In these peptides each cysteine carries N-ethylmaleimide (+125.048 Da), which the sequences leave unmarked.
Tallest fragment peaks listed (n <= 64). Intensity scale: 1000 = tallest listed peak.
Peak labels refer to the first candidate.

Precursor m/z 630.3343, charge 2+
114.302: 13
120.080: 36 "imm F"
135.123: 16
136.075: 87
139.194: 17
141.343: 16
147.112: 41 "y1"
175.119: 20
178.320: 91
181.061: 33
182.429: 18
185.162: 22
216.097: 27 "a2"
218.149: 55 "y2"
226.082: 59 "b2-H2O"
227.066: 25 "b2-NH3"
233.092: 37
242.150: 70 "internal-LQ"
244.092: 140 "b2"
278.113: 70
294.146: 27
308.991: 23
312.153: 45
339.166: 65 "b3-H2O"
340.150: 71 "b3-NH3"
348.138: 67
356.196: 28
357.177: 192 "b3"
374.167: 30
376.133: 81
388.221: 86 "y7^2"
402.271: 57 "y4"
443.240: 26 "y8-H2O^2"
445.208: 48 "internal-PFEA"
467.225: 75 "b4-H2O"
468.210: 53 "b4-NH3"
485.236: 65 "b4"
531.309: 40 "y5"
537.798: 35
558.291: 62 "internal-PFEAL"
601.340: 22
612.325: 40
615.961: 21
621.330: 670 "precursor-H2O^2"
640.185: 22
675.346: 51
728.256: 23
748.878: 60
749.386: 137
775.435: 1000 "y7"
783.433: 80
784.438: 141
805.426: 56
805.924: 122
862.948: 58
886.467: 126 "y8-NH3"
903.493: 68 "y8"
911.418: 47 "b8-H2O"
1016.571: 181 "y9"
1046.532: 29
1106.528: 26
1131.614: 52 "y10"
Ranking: {"QDLQPFEALAK": "99%"}
Mods: none
Calculated mass: 1258.6558 Da
Matched intensity: 67%
Order taken from the database: P5-F6, A8-L9

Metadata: The study covers Yarrowia lipolytica and Rhodotorula toruloides. Sample conditions: strain: IFO0880; material: cells; method: label-free data-dependent acquisition, Orbitrap Fusion Lumos. The enzyme used for digestion was trypsin. Fragmentation mode: HCD.